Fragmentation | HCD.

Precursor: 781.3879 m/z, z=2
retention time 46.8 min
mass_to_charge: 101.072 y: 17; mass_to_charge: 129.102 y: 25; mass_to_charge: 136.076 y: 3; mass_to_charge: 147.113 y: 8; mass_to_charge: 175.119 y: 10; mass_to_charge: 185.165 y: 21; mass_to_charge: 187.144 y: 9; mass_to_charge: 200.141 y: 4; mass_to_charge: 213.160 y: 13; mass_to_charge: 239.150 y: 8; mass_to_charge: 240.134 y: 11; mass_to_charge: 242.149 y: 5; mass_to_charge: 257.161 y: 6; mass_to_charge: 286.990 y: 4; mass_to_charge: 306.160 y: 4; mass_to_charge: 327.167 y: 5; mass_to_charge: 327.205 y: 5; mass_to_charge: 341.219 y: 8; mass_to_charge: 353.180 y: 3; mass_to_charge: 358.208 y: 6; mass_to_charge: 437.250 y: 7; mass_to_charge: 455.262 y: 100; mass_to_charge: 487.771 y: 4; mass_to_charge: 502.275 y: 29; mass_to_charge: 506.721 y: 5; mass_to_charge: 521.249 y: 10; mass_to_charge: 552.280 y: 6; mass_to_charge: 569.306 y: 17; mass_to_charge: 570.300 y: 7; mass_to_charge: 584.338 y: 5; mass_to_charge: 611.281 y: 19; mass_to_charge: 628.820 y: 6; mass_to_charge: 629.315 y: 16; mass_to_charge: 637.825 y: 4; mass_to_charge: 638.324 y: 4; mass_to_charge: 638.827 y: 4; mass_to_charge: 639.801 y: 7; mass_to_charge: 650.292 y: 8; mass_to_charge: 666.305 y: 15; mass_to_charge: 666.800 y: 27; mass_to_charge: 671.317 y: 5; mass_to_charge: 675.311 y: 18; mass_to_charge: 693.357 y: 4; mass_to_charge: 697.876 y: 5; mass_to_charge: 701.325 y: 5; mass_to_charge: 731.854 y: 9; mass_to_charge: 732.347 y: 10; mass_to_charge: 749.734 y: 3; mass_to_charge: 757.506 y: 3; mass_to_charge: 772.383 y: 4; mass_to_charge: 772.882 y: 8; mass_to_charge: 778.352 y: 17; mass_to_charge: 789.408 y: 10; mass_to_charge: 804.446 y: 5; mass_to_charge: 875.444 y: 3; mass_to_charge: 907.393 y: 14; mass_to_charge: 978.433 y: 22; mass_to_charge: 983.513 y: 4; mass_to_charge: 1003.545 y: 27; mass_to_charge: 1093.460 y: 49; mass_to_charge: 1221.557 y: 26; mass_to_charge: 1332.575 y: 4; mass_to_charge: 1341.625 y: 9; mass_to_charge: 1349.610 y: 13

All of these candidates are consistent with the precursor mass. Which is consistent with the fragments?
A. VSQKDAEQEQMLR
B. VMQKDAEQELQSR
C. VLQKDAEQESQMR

Option C, VLQKDAEQESQMR. Matched b and y ions stand at 3 for A, 2 for B and 16 for C.

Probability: 99%
Fragment annotation:
imm. Q: 101.072
y1+: 175.119
a2+: 185.165
b2+: 213.160
int. LQ: 242.149
int. QK: 257.161
y2+: 306.160
b3+: 341.219
y4+: 521.249
b5+: 584.338
y10++: 611.281
y5+: 650.292
y11-H2O++: 666.305
y11-NH3++: 666.800
y11++: 675.311
y12++: 731.854
p-H2O++: 772.383
p-NH3++: 772.882
y6+: 778.352
y7+: 907.393
y8+: 978.433
y9+: 1093.460
y10+: 1221.557
y11-NH3+: 1332.575
y11+: 1349.610